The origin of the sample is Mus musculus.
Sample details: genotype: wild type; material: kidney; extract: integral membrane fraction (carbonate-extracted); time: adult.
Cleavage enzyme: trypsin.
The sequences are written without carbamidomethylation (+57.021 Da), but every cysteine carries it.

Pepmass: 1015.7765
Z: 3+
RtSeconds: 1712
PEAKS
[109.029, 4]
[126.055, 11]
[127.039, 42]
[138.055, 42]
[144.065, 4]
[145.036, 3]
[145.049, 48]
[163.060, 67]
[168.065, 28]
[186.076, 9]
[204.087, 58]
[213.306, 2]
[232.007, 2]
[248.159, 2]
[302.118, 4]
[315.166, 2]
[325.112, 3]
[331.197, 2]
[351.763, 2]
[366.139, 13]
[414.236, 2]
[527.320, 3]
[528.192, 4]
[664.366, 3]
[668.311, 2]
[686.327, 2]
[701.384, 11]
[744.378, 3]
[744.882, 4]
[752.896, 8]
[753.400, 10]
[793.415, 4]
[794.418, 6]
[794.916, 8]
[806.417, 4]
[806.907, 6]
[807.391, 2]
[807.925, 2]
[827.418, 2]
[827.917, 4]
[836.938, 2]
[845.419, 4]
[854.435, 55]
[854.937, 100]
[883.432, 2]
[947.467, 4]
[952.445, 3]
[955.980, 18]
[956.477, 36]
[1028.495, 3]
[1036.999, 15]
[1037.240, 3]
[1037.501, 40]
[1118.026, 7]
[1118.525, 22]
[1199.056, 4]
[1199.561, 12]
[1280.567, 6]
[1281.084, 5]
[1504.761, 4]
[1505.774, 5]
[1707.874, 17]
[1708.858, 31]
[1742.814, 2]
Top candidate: VSQVLHEGGHN(+1540.53)VTK - 90%
Modifications: an N-glycan of composition HexNAc2Hex7 on N11 | Formula: C122H201N23O66 | Error: -0.1 ppm | Intensity explained: 54%
Identified fragments:
| m/z | ion |
|---|---|
| 138.055 | ox HexNAc fragment |
| 144.065 | ox HexNAc fragment |
| 168.065 | ox HexNAc-2H2O |
| 186.076 | ox HexNAc-H2O |
| 204.087 | ox HexNAc |
| 248.159 | y2 |
| 315.166 | b3 |
| 366.139 | ox HexHexNAc |
| 414.236 | b4 |
| 527.320 | b5 |
| 528.192 | ox Hex2HexNAc |
| 664.366 | b6 |
| 752.896 | Y0++ |
| 753.400 | Y0++ isotope |
| 793.415 | b7 |
| 854.435 | Y1++ |
| 854.937 | Y1++ isotope |
| 955.980 | Y2++ |
| 956.477 | Y2++ isotope |
| 1036.999 | Y3++ |
| 1118.026 | Y4++ |
| 1199.056 | Y5++ |
| 1504.761 | Y0 |
| 1505.774 | Y0 isotope |
| 1707.874 | Y1 |